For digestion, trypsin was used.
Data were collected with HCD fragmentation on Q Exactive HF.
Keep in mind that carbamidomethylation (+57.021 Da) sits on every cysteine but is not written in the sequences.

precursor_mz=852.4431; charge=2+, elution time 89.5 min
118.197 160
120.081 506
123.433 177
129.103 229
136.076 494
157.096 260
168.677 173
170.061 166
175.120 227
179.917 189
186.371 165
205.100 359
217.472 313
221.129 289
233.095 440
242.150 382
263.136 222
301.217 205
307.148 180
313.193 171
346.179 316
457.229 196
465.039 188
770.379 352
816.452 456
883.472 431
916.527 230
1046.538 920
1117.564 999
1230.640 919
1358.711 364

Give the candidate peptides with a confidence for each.
- TMLQLAYLYFTSPR, firm

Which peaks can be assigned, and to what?
175.120 [y1], 770.379 [y6], 883.472 [y7], 1046.538 [y8], 1117.564 [y9], 1230.640 [y10], 1358.711 [y11], 233.095 [b2], 346.179 [b3], 205.100 [a2], 242.150 [int. LQ], 120.081 [imm. F], 136.076 [imm. Y]

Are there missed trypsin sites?
Zero missed sites.